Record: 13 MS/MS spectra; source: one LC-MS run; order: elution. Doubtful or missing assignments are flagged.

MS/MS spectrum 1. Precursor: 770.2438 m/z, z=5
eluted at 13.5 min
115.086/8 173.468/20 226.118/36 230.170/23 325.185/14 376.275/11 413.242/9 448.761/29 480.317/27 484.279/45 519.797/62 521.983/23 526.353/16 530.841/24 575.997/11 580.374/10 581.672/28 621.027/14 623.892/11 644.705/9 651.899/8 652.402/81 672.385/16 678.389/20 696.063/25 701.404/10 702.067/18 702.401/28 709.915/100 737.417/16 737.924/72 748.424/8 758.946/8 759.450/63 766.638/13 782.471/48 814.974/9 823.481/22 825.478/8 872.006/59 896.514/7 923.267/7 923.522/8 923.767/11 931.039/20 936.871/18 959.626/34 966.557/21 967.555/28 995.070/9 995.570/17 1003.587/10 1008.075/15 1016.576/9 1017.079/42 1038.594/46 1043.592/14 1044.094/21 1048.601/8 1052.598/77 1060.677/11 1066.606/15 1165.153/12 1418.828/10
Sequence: (tmt)-RPEAAAAAAPAK(tmt)PAEATAPQVN(deam)GSVTPEK(tmt)K(tmt) picked at isotope +1
Conf.: good
Fragment ions: internal-PQ (226.12), whole tag (230.17), internal-PQV (325.19), y1 (376.28), b6++ (413.24), b7++ (448.76), y4++ (480.32), b8++ (484.28), b9++ (519.80), b12+++ (521.98), internal-PAK(tmt) (526.35), y5++ (530.84), y6++ (580.37), y12+++ (581.67), b15+++ (621.03), y7++ (623.89), b16+++ (644.71), y8++ (652.40), b17+++ (678.39), y9-NH3++ (701.40), b18+++ (702.07), b18+++ iso1 (702.40), y9++ (709.92), b5-NH3 (737.42), y10++ (759.45), prec-NH3^5 (766.64), b12++ (782.47), y11++ (823.48), b6 (825.48), y12++ (872.01), b7 (896.51), b15++ (931.04), y21+++ (936.87), y4 (959.63), b16++ (966.56), b8 (967.56), b17-H2O++ (1008.08), b17++ (1017.08), b9 (1038.59), b18-H2O++ (1043.59), b18-NH3++ (1044.09), b18++ (1052.60), y5 (1060.68), b20++ (1165.15), y9 (1418.83)

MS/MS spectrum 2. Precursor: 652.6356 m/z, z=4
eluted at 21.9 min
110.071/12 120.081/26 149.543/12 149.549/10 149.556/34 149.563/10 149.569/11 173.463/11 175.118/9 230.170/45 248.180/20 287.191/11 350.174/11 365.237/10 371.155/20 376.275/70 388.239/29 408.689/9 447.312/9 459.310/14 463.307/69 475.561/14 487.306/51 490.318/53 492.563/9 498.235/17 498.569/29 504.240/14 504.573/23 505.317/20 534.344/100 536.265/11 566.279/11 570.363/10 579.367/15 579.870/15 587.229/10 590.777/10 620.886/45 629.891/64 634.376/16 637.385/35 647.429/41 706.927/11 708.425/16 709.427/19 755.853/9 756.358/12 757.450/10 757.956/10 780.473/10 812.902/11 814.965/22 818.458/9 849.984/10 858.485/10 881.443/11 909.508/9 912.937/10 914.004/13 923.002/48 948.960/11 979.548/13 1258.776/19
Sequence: (tmt)-K(tmt)ALAEVSTPGTDSELIASK(tmt) picked at isotope +3
Conf.: firm
Fragment ions: whole tag (230.17), internal-PGTD (371.16), y1 (376.28), y2 (463.31), y3 (534.34), b7-H2O++ (570.36), b7++ (579.37), b7++ iso1 (579.87), internal-PGTDSE (587.23), b8-H2O++ (620.89), b8++ (629.89), y4 (647.43), b10++ (706.93), b11++ (757.45), b11++ iso1 (757.96), b12++ (814.97), b13++ (858.49), b14-H2O++ (914.00), b14++ (923.00), b15++ (979.55), b8 (1258.78)

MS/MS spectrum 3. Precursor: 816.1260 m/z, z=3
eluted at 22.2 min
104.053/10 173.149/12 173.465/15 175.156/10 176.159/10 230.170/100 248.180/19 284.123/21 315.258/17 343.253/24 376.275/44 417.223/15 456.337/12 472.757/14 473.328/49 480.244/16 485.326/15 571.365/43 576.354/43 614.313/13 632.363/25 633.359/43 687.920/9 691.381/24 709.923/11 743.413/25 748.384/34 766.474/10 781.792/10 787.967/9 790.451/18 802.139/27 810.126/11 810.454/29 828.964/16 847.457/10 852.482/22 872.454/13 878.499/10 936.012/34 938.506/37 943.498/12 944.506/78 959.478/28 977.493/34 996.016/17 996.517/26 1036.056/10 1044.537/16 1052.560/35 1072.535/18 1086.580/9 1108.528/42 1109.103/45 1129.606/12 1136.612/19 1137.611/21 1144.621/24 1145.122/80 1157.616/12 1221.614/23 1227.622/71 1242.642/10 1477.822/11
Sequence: unknown

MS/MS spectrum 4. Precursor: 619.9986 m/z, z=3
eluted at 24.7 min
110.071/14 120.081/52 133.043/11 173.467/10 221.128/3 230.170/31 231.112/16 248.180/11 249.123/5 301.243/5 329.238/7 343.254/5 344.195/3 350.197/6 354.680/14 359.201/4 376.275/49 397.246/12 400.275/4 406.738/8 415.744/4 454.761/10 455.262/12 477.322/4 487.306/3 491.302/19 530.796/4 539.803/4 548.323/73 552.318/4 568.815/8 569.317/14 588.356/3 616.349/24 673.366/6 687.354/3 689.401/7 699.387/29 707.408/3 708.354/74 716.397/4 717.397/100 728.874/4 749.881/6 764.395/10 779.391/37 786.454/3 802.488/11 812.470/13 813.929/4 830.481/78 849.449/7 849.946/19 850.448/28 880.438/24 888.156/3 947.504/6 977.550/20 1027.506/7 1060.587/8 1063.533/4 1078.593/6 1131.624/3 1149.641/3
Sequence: (tmt)-ISGETIFTAC(cam)GDK(tmt) picked at isotope +1
Conf.: firm
Fragment ions: imm(F) (120.08), imm(C(cam)) (133.04), internal-FT-CO (221.13), whole tag (230.17), internal-FT-H2O (231.11), internal-FT (249.12), b1 (343.25), y4++ (354.68), y1 (376.28), b3 (487.31), y2 (491.30), y3 (548.32), a4 (588.36), b4 (616.35), a5 (689.40), b5-H2O (699.39), y4 (708.35), b5 (717.40), y5 (779.39), a6 (802.49), b6-H2O (812.47), b6 (830.48), y6 (880.44), b7 (977.55), y7 (1027.51), b8-H2O (1060.59), b8 (1078.59), b9-H2O (1131.62), b9 (1149.64)

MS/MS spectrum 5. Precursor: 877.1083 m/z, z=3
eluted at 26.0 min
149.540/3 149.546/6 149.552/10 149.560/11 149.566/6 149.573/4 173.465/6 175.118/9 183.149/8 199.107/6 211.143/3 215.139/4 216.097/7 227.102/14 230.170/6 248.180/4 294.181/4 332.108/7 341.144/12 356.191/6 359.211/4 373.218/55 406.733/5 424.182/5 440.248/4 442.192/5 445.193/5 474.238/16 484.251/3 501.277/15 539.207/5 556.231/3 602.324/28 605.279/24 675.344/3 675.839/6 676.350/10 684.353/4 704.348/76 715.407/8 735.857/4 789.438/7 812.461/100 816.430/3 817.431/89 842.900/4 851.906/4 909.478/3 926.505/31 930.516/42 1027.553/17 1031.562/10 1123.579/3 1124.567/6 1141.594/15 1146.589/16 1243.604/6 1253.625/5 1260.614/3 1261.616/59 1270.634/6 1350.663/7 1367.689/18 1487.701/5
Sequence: (tmt)-EDMVILTDDPENTNPITQPTR picked at isotope +1
Conf.: firm
Fragment ions: y1 (175.12), internal-PI-CO (183.15), internal-PT (199.11), internal-PI (211.14), internal-LT (215.14), internal-NT (216.10), internal-PE (227.10), whole tag (230.17), internal-TDD (332.11), internal-PEN (341.14), y3-NH3 (356.19), b1 (359.21), y3 (373.22), y7++ (406.73), internal-PITQ (440.25), internal-PENT (442.19), internal-LTDD (445.19), b2 (474.24), y4-NH3 (484.25), y4 (501.28), internal-PENTN (556.23), y5 (602.32), b3 (605.28), y12-H2O++ (675.34), y12-NH3++ (675.84), a4 (676.35), y12++ (684.35), b4 (704.35), y6 (715.41), a5 (789.44), y7 (812.46), b5 (817.43), y8-NH3 (909.48), y8 (926.51), b6 (930.52), y9 (1027.55), b7 (1031.56), y10-H2O (1123.58), y10-NH3 (1124.57), y10 (1141.59), b8 (1146.59), b9-H2O (1243.60), b9 (1261.62), y11 (1270.63), y12-NH3 (1350.66), y12 (1367.69), b11 (1487.70)

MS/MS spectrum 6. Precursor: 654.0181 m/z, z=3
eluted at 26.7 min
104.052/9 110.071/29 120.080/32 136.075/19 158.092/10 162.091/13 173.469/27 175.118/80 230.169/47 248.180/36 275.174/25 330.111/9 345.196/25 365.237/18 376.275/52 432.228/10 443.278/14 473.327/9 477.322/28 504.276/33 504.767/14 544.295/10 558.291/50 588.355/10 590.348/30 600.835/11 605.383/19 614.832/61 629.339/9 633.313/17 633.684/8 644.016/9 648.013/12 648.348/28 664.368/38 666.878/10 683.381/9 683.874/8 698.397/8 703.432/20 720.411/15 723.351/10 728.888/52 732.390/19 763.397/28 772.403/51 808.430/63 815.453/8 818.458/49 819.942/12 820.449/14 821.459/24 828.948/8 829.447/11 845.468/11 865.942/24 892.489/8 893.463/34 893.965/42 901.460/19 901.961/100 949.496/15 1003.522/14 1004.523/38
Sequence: (tmt)-NVFIDM(ox)TATDQTK(tmt) picked at isotope +2
Conf.: firm
Fragment ions: imm(M) (104.05), imm(F) (120.08), whole tag (230.17), y1 (376.28), b2 (443.28), y2 (477.32), y3-NH3 (588.36), b3 (590.35), y3 (605.38), b4 (703.43), y4 (720.41), b5 (818.46), y5 (821.46), y6 (892.49)

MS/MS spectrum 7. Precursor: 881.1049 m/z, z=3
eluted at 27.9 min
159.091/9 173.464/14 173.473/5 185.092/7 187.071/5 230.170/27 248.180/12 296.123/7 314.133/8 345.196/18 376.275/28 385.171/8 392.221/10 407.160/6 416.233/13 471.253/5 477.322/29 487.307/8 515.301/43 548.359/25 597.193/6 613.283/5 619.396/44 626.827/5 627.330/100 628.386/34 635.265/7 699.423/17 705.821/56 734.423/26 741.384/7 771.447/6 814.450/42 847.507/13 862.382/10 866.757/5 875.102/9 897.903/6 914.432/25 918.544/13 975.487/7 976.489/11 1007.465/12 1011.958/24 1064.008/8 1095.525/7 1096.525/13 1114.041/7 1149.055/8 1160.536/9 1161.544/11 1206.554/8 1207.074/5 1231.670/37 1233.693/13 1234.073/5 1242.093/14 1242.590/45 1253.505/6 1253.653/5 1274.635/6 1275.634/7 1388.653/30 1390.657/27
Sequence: (tmt)-DAVIADC(cam)GELDPSEALDAATK(tmt), carrying a sodium ion in place of a proton (+21.982 Da) at an undetermined site
Conf.: good
Fragment ions: internal-PS (185.09), internal-AD (187.07), whole tag (230.17), b1 (345.20), y1 (376.28), b2 (416.23), y2 (477.32), a3 (487.31), b3 (515.30), y3 (548.36), y4 (619.40), y10++ (627.33), b4 (628.39), internal-PSE(na)ALD (635.27), b5 (699.42), y5 (734.42), y12++ (741.38), b6 (814.45), y6 (847.51), prec-H2O+++ (875.10), y15++ (914.43), y7 (918.54), y17++ (1007.47), y18++ (1064.01), y20++ (1149.06), b9 (1160.54), b9 iso1 (1161.54), y10 (1253.65), b11 (1388.65)

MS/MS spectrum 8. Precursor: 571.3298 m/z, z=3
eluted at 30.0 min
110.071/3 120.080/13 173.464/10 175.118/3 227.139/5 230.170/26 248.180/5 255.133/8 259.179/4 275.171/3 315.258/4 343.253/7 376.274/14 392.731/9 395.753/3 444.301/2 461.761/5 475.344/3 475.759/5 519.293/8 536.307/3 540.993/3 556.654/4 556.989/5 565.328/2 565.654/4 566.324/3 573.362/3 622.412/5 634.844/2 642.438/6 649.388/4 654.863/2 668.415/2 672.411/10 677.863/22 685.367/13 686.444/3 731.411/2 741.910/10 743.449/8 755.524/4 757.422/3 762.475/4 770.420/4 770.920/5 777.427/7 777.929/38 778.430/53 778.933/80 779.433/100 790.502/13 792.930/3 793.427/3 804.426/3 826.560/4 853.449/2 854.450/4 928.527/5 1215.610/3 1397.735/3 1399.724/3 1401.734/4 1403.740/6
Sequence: (tmt)-ITQLNEILC(cam)K(tmt) with a sodium ion in place of a proton (+21.982 Da); the site is not settled
Conf.: tentative
Fragment ions: whole tag (230.17), a1 (315.26), b1 (343.25), y1 (376.27), b2 (444.30), y2 (536.31), prec-H2O+++ (565.33), prec-NH3+++ (565.65), y8++ (634.84), y3 (649.39), b4-NH3 (668.42), y9++ (685.37), y4 (762.48)

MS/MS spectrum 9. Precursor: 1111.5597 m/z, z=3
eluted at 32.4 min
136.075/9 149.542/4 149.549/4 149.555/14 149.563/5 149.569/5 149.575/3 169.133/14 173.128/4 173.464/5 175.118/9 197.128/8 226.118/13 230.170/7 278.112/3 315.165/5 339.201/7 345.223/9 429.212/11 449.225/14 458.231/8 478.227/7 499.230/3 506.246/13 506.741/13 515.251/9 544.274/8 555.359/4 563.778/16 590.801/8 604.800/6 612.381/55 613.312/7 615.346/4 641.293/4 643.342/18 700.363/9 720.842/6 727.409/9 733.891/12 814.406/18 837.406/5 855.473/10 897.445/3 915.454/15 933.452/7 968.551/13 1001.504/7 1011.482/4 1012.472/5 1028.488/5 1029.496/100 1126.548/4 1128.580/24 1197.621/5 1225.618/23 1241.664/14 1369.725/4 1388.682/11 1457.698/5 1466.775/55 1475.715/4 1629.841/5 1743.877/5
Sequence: (tmt)-GPC(cam)VGNTNPVYSINYPQLC(cam)LQDGPLGIR picked at isotope +1
Conf.: firm
Fragment ions: imm(Y) (136.08), internal-PV-CO (169.13), y1 (175.12), internal-PV (197.13), internal-PQ (226.12), whole tag (230.17), internal-NY (278.11), internal-SIN (315.17), internal-PQL (339.20), y3 (345.22), internal-YSIN (478.23), internal-PQLC(cam) (499.23), b3 (544.27), y5 (555.36), y6 (612.38), a4 (615.35), b4 (643.34), b5 (700.36), y7 (727.41), y13++ (733.89), b6 (814.41), y8 (855.47), b7-H2O (897.45), b7 (915.45), y9 (968.55), a8 (1001.50), b8-H2O (1011.48), b8-NH3 (1012.47), b8 (1029.50), b9 (1126.55), y10 (1128.58), a10 (1197.62), b10 (1225.62), y11 (1241.66), y12 (1369.73), b11 (1388.68), b12-H2O (1457.70), y13 (1466.78), b12 (1475.72), y14 (1629.84), y15 (1743.88)

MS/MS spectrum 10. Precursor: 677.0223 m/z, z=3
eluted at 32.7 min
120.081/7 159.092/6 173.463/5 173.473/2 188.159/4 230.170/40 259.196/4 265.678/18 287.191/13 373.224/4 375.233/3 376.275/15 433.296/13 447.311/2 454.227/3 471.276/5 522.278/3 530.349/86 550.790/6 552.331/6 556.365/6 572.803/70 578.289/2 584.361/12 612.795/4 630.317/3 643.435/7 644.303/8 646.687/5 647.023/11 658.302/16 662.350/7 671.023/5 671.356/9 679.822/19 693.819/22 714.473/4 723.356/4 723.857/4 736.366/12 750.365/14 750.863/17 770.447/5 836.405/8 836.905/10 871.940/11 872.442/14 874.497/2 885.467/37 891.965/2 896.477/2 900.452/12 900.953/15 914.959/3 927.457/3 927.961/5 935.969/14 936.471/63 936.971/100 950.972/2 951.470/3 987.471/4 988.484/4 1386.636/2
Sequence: unknown

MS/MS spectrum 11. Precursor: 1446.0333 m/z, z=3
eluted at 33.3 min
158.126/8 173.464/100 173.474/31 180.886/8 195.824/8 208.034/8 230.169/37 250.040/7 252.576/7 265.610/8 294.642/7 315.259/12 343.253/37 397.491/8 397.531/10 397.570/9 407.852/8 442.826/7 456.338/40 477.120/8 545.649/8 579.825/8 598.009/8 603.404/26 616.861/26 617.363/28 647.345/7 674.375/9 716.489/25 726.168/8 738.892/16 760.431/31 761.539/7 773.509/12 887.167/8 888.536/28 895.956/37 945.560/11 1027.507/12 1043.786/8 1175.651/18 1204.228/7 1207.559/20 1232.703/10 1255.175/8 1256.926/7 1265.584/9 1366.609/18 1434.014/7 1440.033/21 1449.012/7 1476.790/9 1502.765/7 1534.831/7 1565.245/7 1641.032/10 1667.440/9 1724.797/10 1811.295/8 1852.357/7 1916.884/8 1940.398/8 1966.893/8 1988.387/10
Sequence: (tmt)-IIFLGDGTEVLTDSDDTEMFDNAEEDK(tmt)DLASQVSR picked at isotope +2
Conf.: fair
Also possible: (tmt)-IIFLGDGTEVLTDSDDTEMFDN(deam)AEEDK(tmt)DLASQVSR picked at isotope +1, speculative
Fragment ions (best match): whole tag (230.17), a1 (315.26), b1 (343.25), b2 (456.34), b3 (603.40), y9++ (616.86), y9++ iso1 (617.36), y6 (647.35), y10++ (674.38), b4 (716.49), y11++ (738.89), y7 (760.43), b5 (773.51), b6 (888.54), y14++ (895.96), b7 (945.56), b9 (1175.65), y19++ (1207.56), y9 (1232.70), y11 (1476.79)

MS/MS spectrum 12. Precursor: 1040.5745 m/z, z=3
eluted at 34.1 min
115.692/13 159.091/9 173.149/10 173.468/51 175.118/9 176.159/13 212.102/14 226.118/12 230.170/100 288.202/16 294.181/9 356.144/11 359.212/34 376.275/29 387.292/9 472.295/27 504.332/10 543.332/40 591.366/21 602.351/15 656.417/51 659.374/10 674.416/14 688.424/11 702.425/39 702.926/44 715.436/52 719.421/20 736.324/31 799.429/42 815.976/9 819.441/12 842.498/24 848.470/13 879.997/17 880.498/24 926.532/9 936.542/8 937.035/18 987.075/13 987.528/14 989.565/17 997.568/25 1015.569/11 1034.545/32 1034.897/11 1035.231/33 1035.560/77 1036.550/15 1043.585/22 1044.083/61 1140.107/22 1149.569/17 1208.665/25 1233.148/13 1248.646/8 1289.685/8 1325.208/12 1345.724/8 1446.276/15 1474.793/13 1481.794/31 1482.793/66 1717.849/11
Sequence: (tmt)-EIALWFK(tmt)PEE(cam)LVDWEQSQK(tmt)
Conf.: speculative
Also possible: (tmt)-EIALWFK(tmt)PE(cam)ELVDWEQSQK(tmt), speculative
Fragment ions (best match): imm(W) (159.09), whole tag (230.17), b1 (359.21), y1 (376.28), b2 (472.30), y2 (504.33), b3 (543.33), y3 (591.37), b4 (656.42), y4 (719.42), b5 (842.50), y5 (848.47), b10++ (880.00), b10++ iso1 (880.50), b11++ (936.54), b6 (989.57), y6 (1034.55), prec-NH3+++ (1034.90), prec-NH3+++ iso1 (1035.23), prec-NH3+++ iso2 (1035.56), b13++ (1043.59), y7 (1149.57), y8 (1248.65)

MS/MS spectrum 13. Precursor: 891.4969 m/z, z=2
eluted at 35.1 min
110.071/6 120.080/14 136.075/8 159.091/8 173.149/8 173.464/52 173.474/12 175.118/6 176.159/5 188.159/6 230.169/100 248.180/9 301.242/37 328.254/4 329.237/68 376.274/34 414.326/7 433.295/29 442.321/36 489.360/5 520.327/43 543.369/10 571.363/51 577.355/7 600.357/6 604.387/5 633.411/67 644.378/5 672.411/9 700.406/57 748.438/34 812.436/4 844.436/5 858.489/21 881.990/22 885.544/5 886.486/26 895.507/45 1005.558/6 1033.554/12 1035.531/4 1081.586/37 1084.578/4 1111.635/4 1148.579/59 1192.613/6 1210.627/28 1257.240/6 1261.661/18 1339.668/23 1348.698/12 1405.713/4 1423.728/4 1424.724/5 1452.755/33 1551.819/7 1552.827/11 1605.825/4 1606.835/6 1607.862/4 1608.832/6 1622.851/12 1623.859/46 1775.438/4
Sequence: (tmt)-VLEEWFDLSGK(tmt) picked at isotope +1
Conf.: firm
Fragment ions: imm(F) (120.08), imm(W) (159.09), whole tag (230.17), a1 (301.24), b1 (329.24), y1 (376.27), a2 (414.33), y2 (433.30), b2 (442.32), y3 (520.33), a3 (543.37), b3 (571.36), y4 (633.41), a4 (672.41), b4 (700.41), y5 (748.44), a5 (858.49), prec-H2O++ (881.99), b5 (886.49), y6 (895.51), a6 (1005.56), b6 (1033.55), y7 (1081.59), b7 (1148.58), y8-H2O (1192.61), y8 (1210.63), b8 (1261.66), y9 (1339.67), b9 (1348.70), b10 (1405.71), y10 (1452.76)

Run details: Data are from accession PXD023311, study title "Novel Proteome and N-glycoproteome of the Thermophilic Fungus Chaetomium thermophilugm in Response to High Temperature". Derived from Thermochaetoides thermophila. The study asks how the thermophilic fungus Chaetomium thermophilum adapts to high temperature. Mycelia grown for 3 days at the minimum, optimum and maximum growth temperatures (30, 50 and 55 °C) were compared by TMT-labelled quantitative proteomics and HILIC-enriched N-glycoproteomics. Mycelium ground in liquid nitrogen, phenol extraction, trypsin digestion, TMT-10plex labelling, high-pH reversed-phase fractionation; HILIC glycopeptide enrichment with PNGase F deglycosylation; nanoLC-MS/MS data-dependent acquisition on Orbitrap. Protease used: trypsin. Data were collected with HCD fragmentation on Q Exactive Plus.